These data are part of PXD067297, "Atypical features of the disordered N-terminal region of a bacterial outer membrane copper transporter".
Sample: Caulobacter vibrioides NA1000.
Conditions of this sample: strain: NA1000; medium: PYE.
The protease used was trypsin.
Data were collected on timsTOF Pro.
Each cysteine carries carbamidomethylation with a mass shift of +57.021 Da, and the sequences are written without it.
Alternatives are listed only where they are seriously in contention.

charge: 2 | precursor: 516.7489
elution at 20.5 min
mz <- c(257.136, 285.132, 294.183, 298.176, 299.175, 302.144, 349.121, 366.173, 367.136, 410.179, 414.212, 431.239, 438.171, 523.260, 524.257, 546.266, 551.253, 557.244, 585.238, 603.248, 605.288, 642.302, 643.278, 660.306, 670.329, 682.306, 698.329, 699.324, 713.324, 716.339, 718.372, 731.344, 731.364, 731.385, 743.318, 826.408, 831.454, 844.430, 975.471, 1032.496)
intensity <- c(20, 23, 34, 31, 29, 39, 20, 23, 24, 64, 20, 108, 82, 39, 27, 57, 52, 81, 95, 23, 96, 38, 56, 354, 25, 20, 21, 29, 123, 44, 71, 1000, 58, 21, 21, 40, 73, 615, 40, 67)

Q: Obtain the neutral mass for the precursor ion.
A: 1031.483 Da [(m/z − 1.00728) × 2].

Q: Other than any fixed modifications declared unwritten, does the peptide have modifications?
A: No reportable modification.

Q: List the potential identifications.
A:
1. GMIANDHFK (confident)

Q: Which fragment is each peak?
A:
* 731.344 = y(6)
* 844.430 = y(7)
* 660.306 = y(5)
* 431.239 = y(3)
* 585.238 = b(6)-NH3
* 438.171 = internal ANDH
* 1032.496 = prec
* 546.266 = y(4)
* 643.278 = y(5)-NH3
* 975.471 = y(8)
* 642.302 = y(5)-H2O
* 294.183 = y(2)
* 367.136 = internal NDH
* 366.173 = y(6)++
* 285.132 = internal HF
* 414.212 = y(3)-NH3

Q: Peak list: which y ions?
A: y2, y3, y4, y5, y6, y7 and y8.

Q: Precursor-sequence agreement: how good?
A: Error -2.5 ppm vs. calculated m/z 516.7502.

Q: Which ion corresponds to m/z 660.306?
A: The peak at m/z 660.306 is the ion y(5), which here means the last 5 residues (NDHFK), charge 1+.

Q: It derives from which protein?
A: Dihydrolipoyl dehydrogenase (CCNA_00346, A0A0H3C3C8), residues 294 to 302.